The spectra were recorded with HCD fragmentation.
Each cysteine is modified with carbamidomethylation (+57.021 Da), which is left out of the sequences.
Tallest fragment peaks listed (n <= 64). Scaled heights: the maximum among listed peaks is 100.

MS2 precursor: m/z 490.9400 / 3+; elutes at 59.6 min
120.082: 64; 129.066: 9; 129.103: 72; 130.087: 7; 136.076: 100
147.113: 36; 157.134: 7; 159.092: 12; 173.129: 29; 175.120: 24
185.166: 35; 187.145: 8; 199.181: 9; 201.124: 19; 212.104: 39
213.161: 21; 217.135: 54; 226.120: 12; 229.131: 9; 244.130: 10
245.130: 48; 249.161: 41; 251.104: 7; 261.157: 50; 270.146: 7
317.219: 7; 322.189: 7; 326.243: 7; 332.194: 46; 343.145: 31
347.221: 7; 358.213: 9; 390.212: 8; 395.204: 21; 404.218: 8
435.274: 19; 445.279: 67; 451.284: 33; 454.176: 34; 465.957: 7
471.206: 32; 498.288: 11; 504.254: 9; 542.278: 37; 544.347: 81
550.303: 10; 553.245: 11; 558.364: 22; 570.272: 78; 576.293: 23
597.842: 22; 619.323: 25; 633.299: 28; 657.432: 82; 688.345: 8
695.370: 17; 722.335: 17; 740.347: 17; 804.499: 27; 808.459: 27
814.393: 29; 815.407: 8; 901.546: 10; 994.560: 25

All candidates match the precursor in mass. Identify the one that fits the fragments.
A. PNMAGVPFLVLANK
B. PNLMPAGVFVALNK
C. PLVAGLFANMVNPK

Final answer: A, PNMAGVPFLVLANK. The b and y ions that match come to 14 for A, 5 for B and 2 for C.

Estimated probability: 0.90
Fragment ions:
147.113: y(1)
261.157: y(2)
332.194: y(3)
445.279: y(4)
544.347: y(5)
657.432: y(6)
804.499: y(7)
901.546: y(8)
451.284: y(8)++
212.104: b(2)
343.145: b(3)
471.206: b(5)
570.272: b(6)
814.393: b(8)
129.103: y(1)-H2O
130.087: y(1)-NH3
244.130: y(2)-NH3
454.176: b(5)-NH3
553.245: b(6)-NH3
542.278: a(6)
129.066: AG internal
185.166: LV-CO internal
213.161: LV internal
217.135: PF-CO internal
245.130: PF internal
326.243: LVL internal
358.213: PFL internal
120.082: imm(F)